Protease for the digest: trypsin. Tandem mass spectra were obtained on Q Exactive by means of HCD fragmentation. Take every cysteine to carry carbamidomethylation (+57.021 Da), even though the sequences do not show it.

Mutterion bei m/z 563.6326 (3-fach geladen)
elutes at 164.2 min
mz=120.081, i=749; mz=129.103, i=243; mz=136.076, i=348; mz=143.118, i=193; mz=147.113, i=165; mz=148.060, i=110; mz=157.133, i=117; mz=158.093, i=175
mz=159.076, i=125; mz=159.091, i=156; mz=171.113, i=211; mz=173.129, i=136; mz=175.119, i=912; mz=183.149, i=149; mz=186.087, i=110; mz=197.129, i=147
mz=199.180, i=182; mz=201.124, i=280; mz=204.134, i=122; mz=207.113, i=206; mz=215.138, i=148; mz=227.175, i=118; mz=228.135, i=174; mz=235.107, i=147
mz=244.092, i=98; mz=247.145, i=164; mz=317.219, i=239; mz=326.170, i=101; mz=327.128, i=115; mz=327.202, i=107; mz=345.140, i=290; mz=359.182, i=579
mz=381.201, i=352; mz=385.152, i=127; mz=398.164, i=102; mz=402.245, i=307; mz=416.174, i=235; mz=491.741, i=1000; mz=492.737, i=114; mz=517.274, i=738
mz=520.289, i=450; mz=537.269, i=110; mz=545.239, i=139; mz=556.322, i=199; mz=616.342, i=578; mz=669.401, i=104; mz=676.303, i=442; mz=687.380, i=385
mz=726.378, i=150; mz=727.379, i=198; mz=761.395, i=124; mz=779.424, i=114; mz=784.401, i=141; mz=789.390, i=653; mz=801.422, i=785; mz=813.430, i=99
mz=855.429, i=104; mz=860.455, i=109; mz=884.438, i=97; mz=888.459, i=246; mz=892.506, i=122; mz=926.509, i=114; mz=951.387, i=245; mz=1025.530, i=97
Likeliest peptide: FDRQELVNAVDQVR
ID confidence: confident, 99%
Chemical formula: C72H117N23O24
Error: +7.0 ppm
Intensity explained: 46%
Neutral mass: 1687.876 Da
Specificity: one end was not made by the enzyme
Peak identities:
- Imm-F, 120.08
- AV-CO internal, 143.12
- y1-NH3+, 158.09
- AV internal, 171.11
- y1+, 175.12
- NA internal, 186.09
- QV internal, 228.14
- a2+, 235.11
- DQ internal, 244.09
- LVN internal, 327.20
- y3+, 402.25
- y4+, 517.27
- b9++, 537.27
- y5+, 616.34
- b5+, 676.30
- y6+, 687.38
- a6+, 761.40
- y7-NH3+, 784.40
- b6+, 789.39
- y7+, 801.42
- b7+, 888.46